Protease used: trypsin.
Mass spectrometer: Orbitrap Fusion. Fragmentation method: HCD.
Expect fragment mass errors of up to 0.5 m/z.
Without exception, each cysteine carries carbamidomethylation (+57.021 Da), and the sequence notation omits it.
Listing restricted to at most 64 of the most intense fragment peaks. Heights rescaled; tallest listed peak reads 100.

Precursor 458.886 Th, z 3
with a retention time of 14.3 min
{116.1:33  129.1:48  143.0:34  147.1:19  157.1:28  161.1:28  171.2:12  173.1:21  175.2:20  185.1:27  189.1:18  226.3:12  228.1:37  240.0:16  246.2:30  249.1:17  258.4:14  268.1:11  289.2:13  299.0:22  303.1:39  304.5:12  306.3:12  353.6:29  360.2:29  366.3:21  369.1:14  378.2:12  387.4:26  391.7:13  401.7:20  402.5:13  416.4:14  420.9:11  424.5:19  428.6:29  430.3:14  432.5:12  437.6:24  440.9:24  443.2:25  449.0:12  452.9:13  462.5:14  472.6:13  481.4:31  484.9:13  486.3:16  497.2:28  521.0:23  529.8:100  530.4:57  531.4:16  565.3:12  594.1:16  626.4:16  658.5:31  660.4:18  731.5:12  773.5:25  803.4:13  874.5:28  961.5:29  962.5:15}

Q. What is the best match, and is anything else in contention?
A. STGAPSTFEHGQR, very high, 99%

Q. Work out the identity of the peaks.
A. 175.2 = y(1); 303.1 = y(2); 360.2 = y(3); 497.2 = y(4); 626.4 = y(5); 773.5 = y(6); 387.4 = y(6)(2+); 874.5 = y(7); 961.5 = y(8); 481.4 = y(8)(2+); 529.8 = y(9)(2+); 565.3 = y(10)(2+); 594.1 = y(11)(2+); 189.1 = b(2); 246.2 = b(3); 157.1 = y(1)-18; 171.2 = b(2)-18; 228.1 = b(3)-18; 161.1 = a(2); 962.5 = y(8) 13C